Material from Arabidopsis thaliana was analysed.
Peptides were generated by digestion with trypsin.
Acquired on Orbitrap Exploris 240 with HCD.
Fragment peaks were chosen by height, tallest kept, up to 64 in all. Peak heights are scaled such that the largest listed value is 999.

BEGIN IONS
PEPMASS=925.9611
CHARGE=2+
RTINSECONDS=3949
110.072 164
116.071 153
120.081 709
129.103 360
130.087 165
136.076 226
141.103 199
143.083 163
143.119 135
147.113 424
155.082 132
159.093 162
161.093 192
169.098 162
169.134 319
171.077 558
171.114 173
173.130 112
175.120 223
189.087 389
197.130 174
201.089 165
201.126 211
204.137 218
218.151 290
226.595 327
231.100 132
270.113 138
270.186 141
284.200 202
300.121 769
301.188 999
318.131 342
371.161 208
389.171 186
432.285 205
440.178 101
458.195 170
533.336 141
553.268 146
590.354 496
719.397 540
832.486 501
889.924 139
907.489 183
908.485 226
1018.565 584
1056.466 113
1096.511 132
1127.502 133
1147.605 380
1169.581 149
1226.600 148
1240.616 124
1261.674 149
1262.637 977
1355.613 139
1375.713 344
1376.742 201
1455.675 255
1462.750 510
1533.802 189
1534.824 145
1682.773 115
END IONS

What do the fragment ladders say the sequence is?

Precursor m/z 925.9611, charge 2+, neutral mass 1849.908 Da.

Beginning at water plus a proton (19.018), read the y ions from the C-terminus:
y1 147.113: +128.095 = K
y2 218.151: +71.038 = A
y4 432.285: +214.134 = a gap, perhaps L/I + T
y5 533.336: +101.051 = T
y6 590.354: +57.018 = G
y7 719.397: +129.043 = E
y8 832.486: +113.089 = L/I
y9 1018.565: +186.079 = W
y10 1147.605: +129.040 = E
y11 1262.637: +115.032 = D
y12 1375.713: +113.076 = L/I
y13 1462.750: +87.037 = S
y14 1533.802: +71.052 = A
Mass difference, last y ion to MH+: 317.11 = a gap, perhaps M + W

b series, read from the N-terminus, starting from a proton (1.007):
b2 189.087: +188.080 = a gap, perhaps G + M, or S + T
b3 318.131: +129.044 = E
b4 389.171: +71.040 = A

From these steps alone: <gap 188.080>EASLDEWLEGT<gap 214.134>AK. Leu and Ile weigh the same, so both are written L.

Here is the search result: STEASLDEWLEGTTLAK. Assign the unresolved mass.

188.080 Da is ST, whose residues add up to 188.080.
214.134 Da is TL, whose residues add up to 214.132.
The whole peptide comes to 1849.895 Da, against 1849.908 measured.

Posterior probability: 0.99
Ion assignments:
y1 147.113
y2 218.151
y4 432.285
y5 533.336
y6 590.354
y7 719.397
y8 832.486
y9 1018.565
y10 1147.605
y11 1262.637
y12 1375.713
y13 1462.750
y14 1533.802
b2 189.087
b3 318.131
b4 389.171
y1-H2O 129.103
y1-NH3 130.087
y2-NH3 201.126
b2-H2O 171.077
b3-H2O 300.121
b4-H2O 371.161
b5-H2O 458.195
a2 161.093
internal-EA 201.089
internal-TE 231.100
imm W 159.093